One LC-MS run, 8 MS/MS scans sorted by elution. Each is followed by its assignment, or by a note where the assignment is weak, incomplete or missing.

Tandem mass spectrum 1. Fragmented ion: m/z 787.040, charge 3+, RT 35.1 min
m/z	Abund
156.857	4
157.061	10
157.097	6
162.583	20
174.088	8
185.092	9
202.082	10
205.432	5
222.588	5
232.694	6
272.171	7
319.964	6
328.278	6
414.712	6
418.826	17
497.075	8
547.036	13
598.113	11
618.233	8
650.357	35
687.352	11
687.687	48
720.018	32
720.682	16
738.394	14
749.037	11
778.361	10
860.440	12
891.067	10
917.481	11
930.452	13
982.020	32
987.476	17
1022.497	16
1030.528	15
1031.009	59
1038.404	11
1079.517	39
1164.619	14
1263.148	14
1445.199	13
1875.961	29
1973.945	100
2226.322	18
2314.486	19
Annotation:
272.171	y2 +PR
930.452	y16++
1973.945	y18 +GG
987.476	y18++
1079.517	y20++ +PS
720.018	y20+++
202.082	b2 +NS
1875.961	y18-H3PO4
1030.528	y20-H3PO4++
174.088	a2
157.097	internal SP-CO
185.092	internal SP
Possible peptides: {"NSPSGGTWSSVVSGAHRPRS(ph)PR": 0.45, "something else": 0.55}

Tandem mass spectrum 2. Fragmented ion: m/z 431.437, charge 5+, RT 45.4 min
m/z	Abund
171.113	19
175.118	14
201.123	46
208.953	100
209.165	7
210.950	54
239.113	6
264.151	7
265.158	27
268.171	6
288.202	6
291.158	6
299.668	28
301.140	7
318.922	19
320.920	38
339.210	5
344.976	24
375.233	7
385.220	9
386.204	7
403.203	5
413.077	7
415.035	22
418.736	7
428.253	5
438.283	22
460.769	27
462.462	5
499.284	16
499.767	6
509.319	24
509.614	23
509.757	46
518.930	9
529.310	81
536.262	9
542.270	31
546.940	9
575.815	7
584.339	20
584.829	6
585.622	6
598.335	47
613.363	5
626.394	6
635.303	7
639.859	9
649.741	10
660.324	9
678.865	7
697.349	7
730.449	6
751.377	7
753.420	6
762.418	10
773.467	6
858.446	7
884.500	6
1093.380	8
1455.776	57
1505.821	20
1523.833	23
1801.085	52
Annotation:
385.220	y3 +THK
626.394	y5 +LK
773.467	y6 +F
584.339	y10++
1523.833	y13 +DLQ
762.418	y13++
428.253	b4
499.284	b5 +A
858.446	b8 +MDL
575.815	y10-NH3++
639.859	y11-NH3++
1505.821	y13-H2O
753.420	y13-H2O++
Possible peptides: {"LKGEAMDLQHGSLFLKTHK": 0.90}
Formula: C96H157N27O27S | Protein: L-lactate dehydrogenase (LOC113067301, A0A6P6MFM4)

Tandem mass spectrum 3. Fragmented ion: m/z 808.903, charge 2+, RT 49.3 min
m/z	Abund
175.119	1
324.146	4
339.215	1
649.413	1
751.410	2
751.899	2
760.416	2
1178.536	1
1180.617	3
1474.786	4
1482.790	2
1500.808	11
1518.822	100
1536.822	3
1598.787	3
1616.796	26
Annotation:
175.119	y1 +R
1180.617	y11
339.215	b3-H3PO4
1616.796	precursor
Possible peptides: {"RLS(ph)TTSLTSSQSLR": 0.55, "something else": 0.45}

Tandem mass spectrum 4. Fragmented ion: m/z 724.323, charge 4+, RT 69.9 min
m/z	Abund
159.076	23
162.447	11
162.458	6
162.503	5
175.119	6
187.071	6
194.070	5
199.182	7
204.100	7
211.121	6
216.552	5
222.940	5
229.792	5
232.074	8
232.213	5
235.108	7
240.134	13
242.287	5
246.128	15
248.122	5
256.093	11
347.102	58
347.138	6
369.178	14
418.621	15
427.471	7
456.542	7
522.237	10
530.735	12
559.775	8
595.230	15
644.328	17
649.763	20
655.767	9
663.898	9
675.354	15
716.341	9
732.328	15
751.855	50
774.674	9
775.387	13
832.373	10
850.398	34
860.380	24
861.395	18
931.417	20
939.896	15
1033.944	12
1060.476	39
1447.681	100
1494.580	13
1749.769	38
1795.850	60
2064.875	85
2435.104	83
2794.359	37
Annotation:
175.119	y1 +R
595.230	y4 +EC(cam)M
860.380	y6 +HK
931.417	y7 +A
1060.476	y8 +E
530.735	y8++
751.855	y12++
1749.769	y14 +SC(cam)
2064.875	y17 +GEE
774.674	y19+++ +EK
2435.104	y20 +I
187.071	b2 +DA
347.102	b3 +C(cam)
159.076	a2
232.074	internal AC(cam)
Possible peptides: {"DAC(cam)IIEKGEESC(cam)TDLIEAHKEC(cam)MR": 0.99}
Formula: C116H192N34O44S4 | Protein: Cytochrome c oxidase copper chaperone (LOC113053399, A0A6P6KPD0)

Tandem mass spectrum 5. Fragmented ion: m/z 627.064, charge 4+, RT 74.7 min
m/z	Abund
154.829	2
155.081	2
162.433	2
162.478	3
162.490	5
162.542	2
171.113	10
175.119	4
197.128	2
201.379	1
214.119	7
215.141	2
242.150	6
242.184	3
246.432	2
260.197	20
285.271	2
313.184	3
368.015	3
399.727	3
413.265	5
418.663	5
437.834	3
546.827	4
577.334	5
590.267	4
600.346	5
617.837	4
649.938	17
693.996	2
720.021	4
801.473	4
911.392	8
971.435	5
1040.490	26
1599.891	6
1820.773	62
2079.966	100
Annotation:
260.197	y2 +IK
2079.966	y18
1040.490	y18++
693.996	y18+++
171.113	b2 +VA
242.150	b3 +A
313.184	b4 +A
242.184	y2-H2O
155.081	internal PG
214.119	internal AAA
Possible peptides: {"VAAALPGMESTQDKSREDMIDIK": 0.90}
Formula: C104H177N29O38S2

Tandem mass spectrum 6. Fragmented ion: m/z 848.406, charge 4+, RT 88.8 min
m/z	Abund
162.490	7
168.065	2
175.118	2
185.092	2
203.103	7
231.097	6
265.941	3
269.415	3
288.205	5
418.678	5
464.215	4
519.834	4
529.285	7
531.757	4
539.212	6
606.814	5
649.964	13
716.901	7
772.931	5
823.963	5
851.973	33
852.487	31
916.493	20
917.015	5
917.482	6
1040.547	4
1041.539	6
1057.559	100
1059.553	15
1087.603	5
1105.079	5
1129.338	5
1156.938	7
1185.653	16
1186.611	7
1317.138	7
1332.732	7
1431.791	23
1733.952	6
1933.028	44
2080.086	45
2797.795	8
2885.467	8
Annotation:
175.118	y1 +R
288.205	y2 +I
1057.559	y9
529.285	y9++
1185.653	y10 +K
1332.732	y11 +F
1431.791	y12 +V
772.931	y13++ +I
851.973	y15++ +GT
916.493	y16++ +E
1933.028	y17 +T
2080.086	y18 +F
1040.547	y18++
1105.079	y19++ +E
1186.611	y20++ +Y
231.097	b2 +TE
203.103	a2
Possible peptides: {"TEDGTANAGSDYEFTEGTIVFKPGETQKEIR": 0.90}
Formula: C146H224N38O55 | Protein: Sodium/calcium exchanger 1-like isoform X1 (LOC113113701, A0A6P6QQW8)

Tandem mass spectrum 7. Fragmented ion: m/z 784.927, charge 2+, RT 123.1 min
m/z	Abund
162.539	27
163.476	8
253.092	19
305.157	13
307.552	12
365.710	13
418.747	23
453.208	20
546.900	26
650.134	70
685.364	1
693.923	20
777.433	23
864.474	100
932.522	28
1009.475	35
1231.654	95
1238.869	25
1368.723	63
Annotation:
932.522	y8
1231.654	y11 +DAL
1368.723	y12 +H
453.208	b4
Possible peptides: {"SLHDALC(cam)VLAQTIK": 0.90}
Formula: C68H117N19O21S | Protein: T-complex protein 1 subunit beta (LOC113048327, A0A6P6K174)

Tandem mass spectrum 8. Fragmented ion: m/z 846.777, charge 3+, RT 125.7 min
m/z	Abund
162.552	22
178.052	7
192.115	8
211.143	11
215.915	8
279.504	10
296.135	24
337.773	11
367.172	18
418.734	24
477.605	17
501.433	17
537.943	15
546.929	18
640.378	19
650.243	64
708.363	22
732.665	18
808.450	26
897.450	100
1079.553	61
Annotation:
640.378	y6
897.450	y8 +PC(cam)
296.135	b3 +TGH
367.172	b4 +A
708.363	b7 +DLL
1079.553	y10-H3PO4
211.143	internal PL
Possible peptides: {"TGHADLLTPLLTKLS(ph)PC(cam)PASPLR": 0.90}
Formula: C109H185N30O35PS | Protein: WD repeat-containing protein 47b (wdr47b, A0A6P6J1D3)

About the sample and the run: The sample was obtained from Carassius carassius. Sample details: material: brain; extract: phosphopeptides (TiO2 enrichment). The protein sample was treated with trypsin for digestion. Measured on Q Exactive.